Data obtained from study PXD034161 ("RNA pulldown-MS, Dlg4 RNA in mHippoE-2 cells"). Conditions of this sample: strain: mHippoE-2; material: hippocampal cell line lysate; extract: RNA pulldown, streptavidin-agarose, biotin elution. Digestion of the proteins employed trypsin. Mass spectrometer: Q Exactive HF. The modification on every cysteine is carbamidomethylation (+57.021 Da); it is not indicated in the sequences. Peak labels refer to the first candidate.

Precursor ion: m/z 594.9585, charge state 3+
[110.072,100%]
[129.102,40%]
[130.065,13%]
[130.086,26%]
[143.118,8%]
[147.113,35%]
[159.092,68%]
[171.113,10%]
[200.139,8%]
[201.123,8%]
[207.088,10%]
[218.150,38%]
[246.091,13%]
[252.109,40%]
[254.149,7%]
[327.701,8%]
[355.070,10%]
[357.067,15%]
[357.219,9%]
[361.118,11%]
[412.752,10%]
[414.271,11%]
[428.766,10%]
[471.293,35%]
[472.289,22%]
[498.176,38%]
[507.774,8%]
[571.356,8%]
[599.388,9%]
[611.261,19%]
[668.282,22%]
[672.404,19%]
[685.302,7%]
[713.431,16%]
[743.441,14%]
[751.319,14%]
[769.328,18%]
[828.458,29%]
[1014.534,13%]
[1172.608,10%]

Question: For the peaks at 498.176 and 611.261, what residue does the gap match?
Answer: With a residue mass of 113.084, leucine or isoleucine (L/I) matches the gap of 113.085.

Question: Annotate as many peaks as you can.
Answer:
- imm. H, 110.07
- y1-H2O, 129.10
- y1-NH3, 130.09
- IG-CO internal, 143.12
- y1, 147.11
- imm. W, 159.09
- IG internal, 171.11
- y2-H2O, 200.14
- y2-NH3, 201.12
- y2, 218.15
- NM internal, 246.09
- b2, 252.11
- GPV internal, 254.15
- y7++, 357.22
- NMD internal, 361.12
- y4, 414.27
- y5, 471.29
- b4, 498.18
- y9++, 507.77
- y6, 599.39
- b5, 611.26
- b6, 668.28
- b12++, 685.30
- y7, 713.43
- b7-H2O, 751.32
- b7, 769.33
- y8, 828.46
- y9, 1014.53
- y11, 1172.61

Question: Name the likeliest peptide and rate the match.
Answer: HNMDIGTWDNKGPVAK
Probability correct: 0.99
Other candidates: none

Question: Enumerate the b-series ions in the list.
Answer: b2, b4, b5, b6, b7 and b12.

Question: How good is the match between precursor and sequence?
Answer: The m/z should be 594.9579 in theory, so the error is +1.0 ppm.